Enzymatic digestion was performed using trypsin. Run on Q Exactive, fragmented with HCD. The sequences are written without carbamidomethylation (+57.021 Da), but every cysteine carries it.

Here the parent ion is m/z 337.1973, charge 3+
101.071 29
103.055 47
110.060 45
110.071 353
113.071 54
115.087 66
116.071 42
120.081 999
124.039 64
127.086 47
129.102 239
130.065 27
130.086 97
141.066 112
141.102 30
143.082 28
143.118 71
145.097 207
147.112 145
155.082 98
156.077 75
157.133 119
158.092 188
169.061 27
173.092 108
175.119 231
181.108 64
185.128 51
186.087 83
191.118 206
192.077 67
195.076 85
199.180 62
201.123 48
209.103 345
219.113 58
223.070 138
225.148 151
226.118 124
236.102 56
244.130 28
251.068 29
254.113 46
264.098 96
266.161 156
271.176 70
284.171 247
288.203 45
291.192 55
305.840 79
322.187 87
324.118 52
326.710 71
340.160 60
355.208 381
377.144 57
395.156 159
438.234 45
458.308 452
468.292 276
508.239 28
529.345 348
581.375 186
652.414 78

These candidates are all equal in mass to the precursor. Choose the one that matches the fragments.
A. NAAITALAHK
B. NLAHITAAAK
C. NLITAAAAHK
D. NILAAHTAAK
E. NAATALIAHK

Candidate E. Matched b and y ions per candidate: 5 for A, 2 for B, 3 for C, 2 for D and 9 for E.

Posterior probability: 99%
Assignments: H immonium 110.07; y1-H2O 129.10; y1-NH3 130.09; y1 147.11; a2 158.09; b2-NH3 169.06; b2 186.09; int(AAT-H2O) 226.12; int(AAT) 244.13; y2-H2O 266.16; y2 284.17; y5^2 291.19; int(IAH) 322.19; y6^2 326.71; b4-H2O 340.16; y3 355.21; y4 468.29; y5 581.38; y6 652.41